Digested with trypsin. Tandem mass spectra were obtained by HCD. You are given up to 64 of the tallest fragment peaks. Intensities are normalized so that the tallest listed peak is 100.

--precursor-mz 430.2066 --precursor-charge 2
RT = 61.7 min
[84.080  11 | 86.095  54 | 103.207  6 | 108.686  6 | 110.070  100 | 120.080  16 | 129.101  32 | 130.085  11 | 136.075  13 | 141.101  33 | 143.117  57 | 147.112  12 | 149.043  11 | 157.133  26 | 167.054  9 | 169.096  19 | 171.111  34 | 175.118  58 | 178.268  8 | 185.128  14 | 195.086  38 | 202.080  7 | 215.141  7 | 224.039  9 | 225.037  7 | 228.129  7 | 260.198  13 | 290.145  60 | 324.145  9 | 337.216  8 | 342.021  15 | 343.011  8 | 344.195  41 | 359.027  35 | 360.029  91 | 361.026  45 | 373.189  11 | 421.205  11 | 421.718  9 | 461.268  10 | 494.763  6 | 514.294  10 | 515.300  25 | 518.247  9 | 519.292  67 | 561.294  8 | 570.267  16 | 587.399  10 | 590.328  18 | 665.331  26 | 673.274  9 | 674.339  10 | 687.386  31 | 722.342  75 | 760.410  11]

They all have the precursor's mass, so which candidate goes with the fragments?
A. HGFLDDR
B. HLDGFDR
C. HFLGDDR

Option A.

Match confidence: 0.95
Peak annotations:
| m/z | ion |
|---|---|
| 86.095 | immonium L/I |
| 110.070 | immonium H |
| 120.080 | immonium F |
| 175.118 | y1 |
| 195.086 | b2 |
| 290.145 | y2 |
| 324.145 | b3-H2O |
| 421.205 | prec-H2O++ |
| 518.247 | y4 |
| 570.267 | b5 |
| 665.331 | y5 |
| 722.342 | y6 |